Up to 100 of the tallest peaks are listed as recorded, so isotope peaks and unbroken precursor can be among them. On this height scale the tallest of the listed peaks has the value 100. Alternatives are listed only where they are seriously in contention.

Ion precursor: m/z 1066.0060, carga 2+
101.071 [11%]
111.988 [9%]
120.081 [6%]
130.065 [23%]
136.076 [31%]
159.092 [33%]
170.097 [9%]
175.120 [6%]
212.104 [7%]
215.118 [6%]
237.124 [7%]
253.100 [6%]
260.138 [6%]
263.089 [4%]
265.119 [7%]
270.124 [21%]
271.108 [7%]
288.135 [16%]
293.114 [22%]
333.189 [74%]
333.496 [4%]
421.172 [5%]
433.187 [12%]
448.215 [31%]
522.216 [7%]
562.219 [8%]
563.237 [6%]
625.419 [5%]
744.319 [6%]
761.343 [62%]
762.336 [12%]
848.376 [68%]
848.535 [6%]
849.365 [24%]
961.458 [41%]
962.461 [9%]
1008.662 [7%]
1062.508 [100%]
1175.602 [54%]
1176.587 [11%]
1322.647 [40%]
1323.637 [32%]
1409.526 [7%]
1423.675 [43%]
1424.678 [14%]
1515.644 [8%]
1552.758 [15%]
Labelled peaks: 175.120 is y1 +R | 333.189 is y3 +TG | 448.215 is y4 +D | 563.237 is y5 +D | 761.343 is y7 +PT | 848.376 is y8 +S | 961.458 is y9 +L | 1062.508 is y10 +T | 1175.602 is y11 +L | 1322.647 is y12 +F | 288.135 is b2 +WT | 744.319 is y7-17 | 270.124 is b2-18 | 433.187 is b3-18 | 260.138 is a2 | 237.124 is internal TY-28 | 265.119 is internal TY | 293.114 is internal YE | 421.172 is internal YEQ | 101.071 is imm(Q) | 120.081 is imm(F) | 136.076 is imm(Y) | 159.092 is imm(W) | 962.461 is y9 M+1
What it could be:
1) WTYEQTFLTLSPTDDTGR | 98%
Modifications: none
Formula: C95H139N23O33
Intensity explained: 71%
Bonds covered: 11 of 17
Source protein: Capsule assembly Wzi family protein (TPE_1931, S5ZVR6)
Neutral mass: 2129.997 Da

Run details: The sample: organism: Treponema pedis; material: cell pellet. For digestion, trypsin was used. Instrument of acquisition: Q Exactive.